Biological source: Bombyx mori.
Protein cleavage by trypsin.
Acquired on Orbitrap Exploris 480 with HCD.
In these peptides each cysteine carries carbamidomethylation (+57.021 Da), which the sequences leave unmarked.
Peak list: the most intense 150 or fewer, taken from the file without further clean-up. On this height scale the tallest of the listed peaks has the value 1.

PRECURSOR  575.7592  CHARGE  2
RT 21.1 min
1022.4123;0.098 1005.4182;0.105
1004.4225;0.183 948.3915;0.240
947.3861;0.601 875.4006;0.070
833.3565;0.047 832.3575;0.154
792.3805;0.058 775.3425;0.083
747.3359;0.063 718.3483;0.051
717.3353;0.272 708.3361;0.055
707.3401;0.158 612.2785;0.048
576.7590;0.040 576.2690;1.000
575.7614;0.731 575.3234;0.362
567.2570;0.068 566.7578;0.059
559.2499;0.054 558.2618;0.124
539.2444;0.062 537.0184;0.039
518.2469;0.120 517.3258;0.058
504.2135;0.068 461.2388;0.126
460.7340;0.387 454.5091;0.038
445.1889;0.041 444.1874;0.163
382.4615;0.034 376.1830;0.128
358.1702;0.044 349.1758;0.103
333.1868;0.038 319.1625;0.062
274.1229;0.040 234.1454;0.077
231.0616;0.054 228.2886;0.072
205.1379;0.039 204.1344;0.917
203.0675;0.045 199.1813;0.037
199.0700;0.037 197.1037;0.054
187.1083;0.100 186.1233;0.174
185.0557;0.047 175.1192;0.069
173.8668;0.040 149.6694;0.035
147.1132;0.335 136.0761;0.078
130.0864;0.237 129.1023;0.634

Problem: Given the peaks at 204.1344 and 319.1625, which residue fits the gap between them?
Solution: It works out to 115.0281, which fits aspartate (D) (residue mass 115.0269).

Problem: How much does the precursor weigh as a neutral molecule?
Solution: It comes to 1149.504 Da, via (m/z − 1.00728) × 2.

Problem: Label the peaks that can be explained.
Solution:
y1 +K 147.1132
y2 +G 204.1344
y3 +D 319.1625
y4 +G 376.1830
y5 +Y 539.2444
y7 +PA 707.3401
y9++ +GR 460.7340
y10++ +D 518.2469
b2 +DD 231.0616
b4 +GR 444.1874
b6 +PA 612.2785
b7 +Y 775.3425
b8 +G 832.3575
b9 +D 947.3861
y1-H2O 129.1023
y1-NH3 130.0864
y2-H2O 186.1233
y2-NH3 187.1083
y4-H2O 358.1702
a2 203.0675
prec-H2O++ 566.7578
prec++ 575.7614
int(PAYGD) 504.2135
immonium Y 136.0761
y2 13C 205.1379
b4 13C 445.1889
y9++ 13C 461.2388
prec-H2O++ 13C 567.2570
b8 13C 833.3565
b9 13C 948.3915

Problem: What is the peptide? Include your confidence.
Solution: DDGRPAYGDGK
Est. probability: 99%

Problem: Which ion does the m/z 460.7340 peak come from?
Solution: That peak, m/z 460.7340, is y9++: the last 9 residues (GRPAYGDGK), charge 2+.

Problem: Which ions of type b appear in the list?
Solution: b2, b4, b6, b7, b8 and b9.

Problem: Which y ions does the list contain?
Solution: y1, y2, y3, y4, y5, y7, y9 and y10.

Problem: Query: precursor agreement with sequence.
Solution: Taking 575.7598 as the calculated m/z, the error equals -1.1 ppm.